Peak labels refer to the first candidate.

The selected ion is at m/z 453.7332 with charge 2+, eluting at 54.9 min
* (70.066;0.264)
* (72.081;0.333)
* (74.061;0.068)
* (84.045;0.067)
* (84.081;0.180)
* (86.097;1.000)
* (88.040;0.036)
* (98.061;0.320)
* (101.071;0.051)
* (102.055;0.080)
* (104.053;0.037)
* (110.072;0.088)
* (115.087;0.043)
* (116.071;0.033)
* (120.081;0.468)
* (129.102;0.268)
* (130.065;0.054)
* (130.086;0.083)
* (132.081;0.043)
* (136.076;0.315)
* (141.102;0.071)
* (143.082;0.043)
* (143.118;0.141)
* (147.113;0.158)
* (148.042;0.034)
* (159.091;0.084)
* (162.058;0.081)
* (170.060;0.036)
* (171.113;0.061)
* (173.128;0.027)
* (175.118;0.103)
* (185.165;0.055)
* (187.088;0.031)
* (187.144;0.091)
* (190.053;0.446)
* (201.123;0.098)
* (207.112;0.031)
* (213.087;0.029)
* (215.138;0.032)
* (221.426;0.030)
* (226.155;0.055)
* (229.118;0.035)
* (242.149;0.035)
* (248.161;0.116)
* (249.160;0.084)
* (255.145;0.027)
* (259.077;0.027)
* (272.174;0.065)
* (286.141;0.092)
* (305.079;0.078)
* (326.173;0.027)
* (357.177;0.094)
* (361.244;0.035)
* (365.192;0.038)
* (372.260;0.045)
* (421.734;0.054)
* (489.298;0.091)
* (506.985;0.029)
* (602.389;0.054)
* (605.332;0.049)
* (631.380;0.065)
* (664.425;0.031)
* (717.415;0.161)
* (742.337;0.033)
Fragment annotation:
ion	m/z
y1 +K	147.113
y2 +T	248.161
y3 +I	361.244
y5 +GA	489.298
y6 +L	602.389
y7 +D	717.415
b1 +[Acetyl]-M[Oxidation]	190.053
b2 +D	305.079
y1-H2O	129.102
y1-NH3	130.086
b7-H2O	742.337
a1	162.058
precursor-CH4SO²⁺	421.734
int(LGA)	242.149
int(DLG)	286.141
int(DLGA)	357.177
immonium T	74.061
immonium K-NH3	84.081
immonium L/I	86.097
immonium D	88.040
immonium M	104.053
Suggested sequence: [Acetyl]-M[Oxidation]DLGAITK
Confidence in the match: firm
Other candidates: none
Chemical formula: C38H67N9O14S
Matched intensity: 46%
Cleavages seen: 6 of 7
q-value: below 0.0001
From protein: Phosphoacetylglucosamine mutase (PGM3, O95394)
Taxon: Homo sapiens
Residues the ladder does not order: G4-A5

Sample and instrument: The sample was obtained from Homo sapiens. The proteins were cleaved with trypsin. Instrument and fragmentation method: Q Exactive HF-X, HCD.